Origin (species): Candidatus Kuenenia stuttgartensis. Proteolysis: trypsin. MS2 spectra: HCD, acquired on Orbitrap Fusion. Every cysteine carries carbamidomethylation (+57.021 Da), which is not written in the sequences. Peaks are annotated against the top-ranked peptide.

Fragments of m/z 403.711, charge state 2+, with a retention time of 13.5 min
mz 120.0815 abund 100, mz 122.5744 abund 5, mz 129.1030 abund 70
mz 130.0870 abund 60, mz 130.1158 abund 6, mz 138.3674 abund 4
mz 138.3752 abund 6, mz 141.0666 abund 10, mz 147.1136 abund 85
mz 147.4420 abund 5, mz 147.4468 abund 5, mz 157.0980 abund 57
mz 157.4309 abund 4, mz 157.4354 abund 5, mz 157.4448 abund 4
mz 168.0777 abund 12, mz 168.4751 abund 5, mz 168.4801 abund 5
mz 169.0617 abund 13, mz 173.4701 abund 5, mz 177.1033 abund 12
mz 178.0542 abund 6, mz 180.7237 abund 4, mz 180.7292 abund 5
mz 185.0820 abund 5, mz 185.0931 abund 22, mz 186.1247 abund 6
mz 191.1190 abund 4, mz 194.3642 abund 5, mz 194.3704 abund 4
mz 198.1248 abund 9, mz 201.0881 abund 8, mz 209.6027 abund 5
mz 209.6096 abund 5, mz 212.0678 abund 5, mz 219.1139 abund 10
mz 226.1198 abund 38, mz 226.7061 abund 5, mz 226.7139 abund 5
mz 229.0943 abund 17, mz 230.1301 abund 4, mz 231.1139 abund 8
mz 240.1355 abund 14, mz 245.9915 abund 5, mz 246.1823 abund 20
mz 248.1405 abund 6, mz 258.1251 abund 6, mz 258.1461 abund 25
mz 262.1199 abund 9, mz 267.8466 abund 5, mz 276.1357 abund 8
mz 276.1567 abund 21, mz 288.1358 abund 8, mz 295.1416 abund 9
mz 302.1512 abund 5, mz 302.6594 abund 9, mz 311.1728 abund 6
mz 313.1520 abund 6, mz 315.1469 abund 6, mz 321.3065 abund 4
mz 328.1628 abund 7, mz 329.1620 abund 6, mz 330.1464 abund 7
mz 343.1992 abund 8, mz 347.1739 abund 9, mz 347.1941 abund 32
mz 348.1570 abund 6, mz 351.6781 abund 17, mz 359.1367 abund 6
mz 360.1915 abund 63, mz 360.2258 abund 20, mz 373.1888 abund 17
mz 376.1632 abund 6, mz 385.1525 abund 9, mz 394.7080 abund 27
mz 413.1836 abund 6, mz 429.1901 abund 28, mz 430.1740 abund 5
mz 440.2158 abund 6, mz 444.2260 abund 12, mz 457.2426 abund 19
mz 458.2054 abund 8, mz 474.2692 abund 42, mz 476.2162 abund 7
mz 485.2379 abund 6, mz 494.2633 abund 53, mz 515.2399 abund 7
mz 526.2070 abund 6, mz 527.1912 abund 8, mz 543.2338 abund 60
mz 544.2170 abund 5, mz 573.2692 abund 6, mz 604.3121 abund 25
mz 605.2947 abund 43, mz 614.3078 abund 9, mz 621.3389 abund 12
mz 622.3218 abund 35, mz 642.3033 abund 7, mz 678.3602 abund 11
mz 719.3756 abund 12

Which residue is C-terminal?
Lysine (K)

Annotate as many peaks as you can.
120.08 -> imm. F, 129.10 -> y1-H2O, 130.09 -> y1-NH3, 147.11 -> y1, 168.08 -> b2-H2O, 169.06 -> b2-NH3, 246.18 -> y2, 302.66 -> y5-NH3++, 311.17 -> y5++, 315.15 -> b3-H2O, 328.16 -> int(NNV), 343.20 -> y3-NH3, 360.23 -> y3, 376.16 -> int(FNN), 394.71 -> precursor-H2O++, 429.19 -> b4-H2O, 430.17 -> b4-NH3, 457.24 -> y4-NH3, 474.27 -> y4, 543.23 -> b5-H2O, 544.22 -> b5-NH3, 604.31 -> y5-NH3, 621.34 -> y5, 642.30 -> b6-H2O, 678.36 -> y6

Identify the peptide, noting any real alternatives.
QGFNNVK [firm]
Likely also present: SPQFAEK, charge 2, m/z 403.71; its peaks: 185.09 -> b2, 276.16 -> y2, 313.15 -> b3, 347.19 -> y3, 494.26 -> y4, 622.32 -> y5, 719.38 -> y6